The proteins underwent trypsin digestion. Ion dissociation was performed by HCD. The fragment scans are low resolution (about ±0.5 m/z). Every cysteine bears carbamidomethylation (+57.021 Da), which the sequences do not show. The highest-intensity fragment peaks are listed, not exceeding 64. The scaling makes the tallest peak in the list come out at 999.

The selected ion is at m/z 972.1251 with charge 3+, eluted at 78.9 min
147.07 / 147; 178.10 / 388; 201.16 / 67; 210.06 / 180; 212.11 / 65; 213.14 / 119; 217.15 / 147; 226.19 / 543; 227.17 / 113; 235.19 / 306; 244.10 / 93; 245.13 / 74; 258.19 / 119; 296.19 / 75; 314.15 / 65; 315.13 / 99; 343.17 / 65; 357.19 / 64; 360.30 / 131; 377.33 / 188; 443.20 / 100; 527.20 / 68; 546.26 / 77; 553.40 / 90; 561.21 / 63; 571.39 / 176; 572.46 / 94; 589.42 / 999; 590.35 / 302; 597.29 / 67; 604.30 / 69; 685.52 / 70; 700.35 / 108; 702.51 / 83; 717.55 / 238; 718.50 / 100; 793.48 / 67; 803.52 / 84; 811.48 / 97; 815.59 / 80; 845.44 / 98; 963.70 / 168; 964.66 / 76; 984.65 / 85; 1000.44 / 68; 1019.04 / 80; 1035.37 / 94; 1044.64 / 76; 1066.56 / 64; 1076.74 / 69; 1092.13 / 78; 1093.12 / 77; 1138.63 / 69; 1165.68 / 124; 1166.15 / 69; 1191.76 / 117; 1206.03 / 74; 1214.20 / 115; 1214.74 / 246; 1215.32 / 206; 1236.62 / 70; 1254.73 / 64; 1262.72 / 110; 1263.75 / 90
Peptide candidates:
1) YVPKPFDGESFTFHADICTLPDTEK | 0.99
Mods: only the fixed ones | Formula: C133H192N30O42S | Error: +0.1 ppm | Share of listed intensity explained: 42% | Measured neutral mass: 2913.353 Da | Order not fixed by the main ion series: Y1-P3, D7-F13, P21-D22, T23-K25
Marked peaks:
147.07 / 147 [?]; 178.10 / 388 [?]; 201.16 / 67 [?]; 210.06 / 180 [?]; 212.11 / 65 [?]; 213.14 / 119 [?]; 217.15 / 147 [?]; 226.19 / 543 [?]; 227.17 / 113 [?]; 235.19 / 306 [a2]; 244.10 / 93 [?]; 245.13 / 74 [?]; 258.19 / 119 [y2-H2O]; 296.19 / 75 [?]; 314.15 / 65 [?]; 315.13 / 99 [?]; 343.17 / 65 [?]; 357.19 / 64 [?]; 360.30 / 131 [b3]; 377.33 / 188 [y3]; 443.20 / 100 [?]; 527.20 / 68 [?]; 546.26 / 77 [?]; 553.40 / 90 [?]; 561.21 / 63 [?]; 571.39 / 176 [y5-H2O]; 572.46 / 94 [?]; 589.42 / 999 [y5]; 590.35 / 302 [y5 M+1]; 597.29 / 67 [?]; 604.30 / 69 [?]; 685.52 / 70 [?]; 700.35 / 108 [y12^2]; 702.51 / 83 [y6]; 717.55 / 238 [?]; 718.50 / 100 [?]; 793.48 / 67 [?]; 803.52 / 84 [y7]; 811.48 / 97 [?]; 815.59 / 80 [y14-H2O^2]; 845.44 / 98 [?]; 963.70 / 168 [y8]; 964.66 / 76 [y8 M+1]; 984.65 / 85 [?]; 1000.44 / 68 [?]; 1019.04 / 80 [?]; 1035.37 / 94 [?]; 1044.64 / 76 [?]; 1066.56 / 64 [?]; 1076.74 / 69 [y9]; 1092.13 / 78 [y19^2]; 1093.12 / 77 [?]; 1138.63 / 69 [?]; 1165.68 / 124 [y20^2]; 1166.15 / 69 [?]; 1191.76 / 117 [y10]; 1206.03 / 74 [?]; 1214.20 / 115 [y21^2]; 1214.74 / 246 [?]; 1215.32 / 206 [?]; 1236.62 / 70 [?]; 1254.73 / 64 [?]; 1262.72 / 110 [y11]; 1263.75 / 90 [y11 M+1]